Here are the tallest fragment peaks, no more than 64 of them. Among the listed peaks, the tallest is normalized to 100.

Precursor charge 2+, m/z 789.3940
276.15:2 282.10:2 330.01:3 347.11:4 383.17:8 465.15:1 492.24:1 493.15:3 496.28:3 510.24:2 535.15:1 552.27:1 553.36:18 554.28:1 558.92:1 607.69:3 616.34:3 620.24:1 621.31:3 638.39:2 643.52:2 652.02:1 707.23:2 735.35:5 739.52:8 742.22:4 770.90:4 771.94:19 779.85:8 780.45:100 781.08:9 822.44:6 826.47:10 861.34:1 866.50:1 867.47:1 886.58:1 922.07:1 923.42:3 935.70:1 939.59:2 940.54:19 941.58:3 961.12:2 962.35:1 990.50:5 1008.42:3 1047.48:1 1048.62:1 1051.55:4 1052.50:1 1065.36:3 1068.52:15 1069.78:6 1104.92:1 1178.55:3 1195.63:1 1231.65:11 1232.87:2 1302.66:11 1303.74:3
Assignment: QFAYQNSWGLTTR[+6.0201]
Estimated probability: 99%
Modified residues: a heavy SILAC label on R13
Formula: C65[13C]6H102N20O21
Monoisotopic mass: 1576.7730 Da
Intensity explained: 73%
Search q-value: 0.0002
Protein match: Bifunctional glutamate/proline--tRNA ligase (EPRS1, P07814)
Organism: Homo sapiens
Measured neutral mass: 1576.773 Da
Residues whose order the peaks leave open: Q1-F2, T12-R13
What each peak is:
282.10  y2
383.17  y3
496.28  y4
553.36  y5
739.52  y6
826.47  y7
940.54  y8
1068.52  y9
1231.65  y10
616.34  y10++
1302.66  y11
347.11  b3
510.24  b4
923.42  y8-NH3
1051.55  y9-NH3
330.01  b3-NH3
493.15  b4-NH3
621.31  b5-NH3
735.35  b6-NH3
822.44  b7-NH3
1008.42  b8-NH3
1065.36  b9-NH3
1178.55  b10-NH3
780.45  p-H2O++
554.28  y5 isotope
941.58  y8 isotope
1052.50  y9-NH3 isotope
1303.74  y11 isotope

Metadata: Material from Homo sapiens was analysed. Recorded for this sample: strain: Flp-In T-REx 293; material: cells; time: 3 h induction. Proteolysis: trypsin. Spectra were acquired on LTQ Orbitrap Elite. Fragment tolerance: 0.5 m/z.